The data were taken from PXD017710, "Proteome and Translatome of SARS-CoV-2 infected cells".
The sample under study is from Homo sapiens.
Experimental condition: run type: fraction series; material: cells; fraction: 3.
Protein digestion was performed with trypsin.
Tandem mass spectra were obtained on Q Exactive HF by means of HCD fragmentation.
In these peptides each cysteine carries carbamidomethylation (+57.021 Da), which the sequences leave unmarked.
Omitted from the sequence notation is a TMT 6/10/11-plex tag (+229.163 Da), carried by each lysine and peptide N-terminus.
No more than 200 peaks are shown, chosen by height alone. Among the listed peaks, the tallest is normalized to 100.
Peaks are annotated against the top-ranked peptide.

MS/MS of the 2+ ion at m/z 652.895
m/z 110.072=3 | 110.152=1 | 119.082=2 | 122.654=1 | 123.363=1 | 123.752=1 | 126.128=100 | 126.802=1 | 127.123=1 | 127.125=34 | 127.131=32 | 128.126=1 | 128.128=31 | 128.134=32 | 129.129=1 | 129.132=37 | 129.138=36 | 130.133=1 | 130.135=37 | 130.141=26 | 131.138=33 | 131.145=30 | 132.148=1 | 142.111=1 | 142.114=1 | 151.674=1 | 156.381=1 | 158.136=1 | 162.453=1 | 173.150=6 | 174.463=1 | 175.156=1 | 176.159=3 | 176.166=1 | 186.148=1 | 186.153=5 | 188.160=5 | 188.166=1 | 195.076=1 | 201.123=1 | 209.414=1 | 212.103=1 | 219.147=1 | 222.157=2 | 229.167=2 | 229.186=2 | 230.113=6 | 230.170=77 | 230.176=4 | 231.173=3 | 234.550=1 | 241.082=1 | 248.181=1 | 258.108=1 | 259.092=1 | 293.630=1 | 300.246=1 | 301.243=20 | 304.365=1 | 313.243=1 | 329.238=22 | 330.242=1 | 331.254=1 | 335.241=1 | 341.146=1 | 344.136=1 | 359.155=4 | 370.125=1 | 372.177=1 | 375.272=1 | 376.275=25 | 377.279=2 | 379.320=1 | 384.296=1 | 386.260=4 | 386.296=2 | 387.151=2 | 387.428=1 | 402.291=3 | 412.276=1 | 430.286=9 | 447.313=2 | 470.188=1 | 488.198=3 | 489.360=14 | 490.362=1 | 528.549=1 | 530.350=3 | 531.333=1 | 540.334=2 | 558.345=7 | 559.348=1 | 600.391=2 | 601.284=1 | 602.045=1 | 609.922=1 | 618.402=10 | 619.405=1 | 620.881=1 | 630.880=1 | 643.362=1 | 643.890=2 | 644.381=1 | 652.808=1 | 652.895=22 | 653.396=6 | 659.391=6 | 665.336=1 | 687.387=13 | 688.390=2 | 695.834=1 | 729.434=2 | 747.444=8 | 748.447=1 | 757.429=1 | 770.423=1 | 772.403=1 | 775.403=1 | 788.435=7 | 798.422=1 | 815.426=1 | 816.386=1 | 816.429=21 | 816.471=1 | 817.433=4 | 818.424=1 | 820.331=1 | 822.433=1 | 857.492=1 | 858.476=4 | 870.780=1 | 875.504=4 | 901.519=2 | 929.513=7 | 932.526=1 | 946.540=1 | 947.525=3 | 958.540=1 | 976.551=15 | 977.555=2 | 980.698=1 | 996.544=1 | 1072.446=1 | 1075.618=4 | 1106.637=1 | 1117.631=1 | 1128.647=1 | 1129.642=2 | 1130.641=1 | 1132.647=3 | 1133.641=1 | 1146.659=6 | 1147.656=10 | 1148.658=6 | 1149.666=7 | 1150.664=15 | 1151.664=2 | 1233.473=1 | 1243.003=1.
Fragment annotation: y1 +K = 376.275, y2 +I = 489.360, y3 +E = 618.402, y4 +E = 747.444, y5 +Q = 875.504, y6 +T = 976.551, b1 +V = 329.238, b2 +T = 430.286, b3 +Q = 558.345, b4 +E = 687.387, b5 +E = 816.429, b6 +I = 929.513, y3-H2O = 600.391, y4-H2O = 729.434, y5-H2O = 857.492, y5-NH3 = 858.476, y6-H2O = 958.540, b2-H2O = 412.276, b3-H2O = 540.334, b5-H2O = 798.422, a1 = 301.243, a2 = 402.291, a3 = 530.350, a4 = 659.391, a5 = 788.435, a6 = 901.519, prec-H2O^2 = 643.890, prec-NH3^2 = 644.381, prec^2 = 652.895, internal-TQ-H2O = 212.103, internal-TQ = 230.113, internal-EE-H2O = 241.082, internal-QE = 258.108, internal-EE = 259.092, internal-TQE-H2O = 341.146, internal-TQE = 359.155, internal-EEI = 372.177, internal-QEE = 387.151, internal-TQEE = 488.198, intact tag = 230.170, reporter ion = 126.128, reporter ion = 127.123, reporter ion = 127.125, reporter ion = 127.131, reporter ion = 128.126, reporter ion = 128.128, reporter ion = 128.134, reporter ion = 129.129, reporter ion = 129.132, reporter ion = 129.138, reporter ion = 130.133, reporter ion = 130.135, reporter ion = 130.141, reporter ion = 131.138, reporter ion = 131.145, reporter ion 13C = 132.148, intact tag 13C = 231.173, b1 13C = 330.242, y1 13C = 377.279, y2 13C = 490.362, b3 13C = 559.348, y3 13C = 619.405, prec^2 13C = 653.396, b4 13C = 688.390, y4 13C = 748.447, b5 13C = 817.433, y6 13C = 977.555
Ranked matches:
1. VTQEEIK, firm
Mods: only the fixed ones | Elemental formula: C52[13C]8H103N11[15N]2O18 | Matched intensity: 83% | Bond coverage: 6 of 6 | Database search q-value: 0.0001 | Source protein: Histone deacetylase complex subunit SAP18 (SAP18, O00422) | Taxon: Homo sapiens